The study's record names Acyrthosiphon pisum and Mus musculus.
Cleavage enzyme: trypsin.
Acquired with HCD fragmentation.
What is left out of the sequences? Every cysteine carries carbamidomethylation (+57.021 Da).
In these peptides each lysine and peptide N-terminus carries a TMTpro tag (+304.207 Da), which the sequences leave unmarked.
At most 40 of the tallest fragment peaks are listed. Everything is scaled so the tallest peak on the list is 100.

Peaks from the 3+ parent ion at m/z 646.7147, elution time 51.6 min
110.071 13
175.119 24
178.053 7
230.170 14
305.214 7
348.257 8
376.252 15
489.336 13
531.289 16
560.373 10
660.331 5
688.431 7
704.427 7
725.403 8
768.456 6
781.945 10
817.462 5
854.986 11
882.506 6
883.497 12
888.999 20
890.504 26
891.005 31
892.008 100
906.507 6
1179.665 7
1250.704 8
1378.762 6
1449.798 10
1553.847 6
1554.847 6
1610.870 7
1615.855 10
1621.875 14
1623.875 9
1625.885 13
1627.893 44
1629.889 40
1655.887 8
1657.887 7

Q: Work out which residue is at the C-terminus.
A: R, that is, arginine.

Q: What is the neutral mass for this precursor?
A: 1937.122 Da = 3 × (m/z − 1.00728).

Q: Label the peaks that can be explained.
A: 175.119 (y(1)+ +R), 531.289 (y(5)+), 660.331 (y(6)+ +E), 1179.665 (y(8)+ +SK), 1250.704 (y(9)+ +A), 1378.762 (y(10)+ +Q), 1449.798 (y(11)+ +A), 725.403 (y(11)++), 781.945 (y(12)++ +I), 376.252 (b(1)+ +A), 489.336 (b(2)+ +I), 560.373 (b(3)+ +A), 688.431 (b(4)+ +Q), 704.427 (b(8)++), 768.456 (b(10)++ +AG), 882.506 (b(12)++ +VE), 348.257 (a(1)+), 305.214 (intact tag)

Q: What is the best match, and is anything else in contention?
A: AIAQASKEAGVER, secure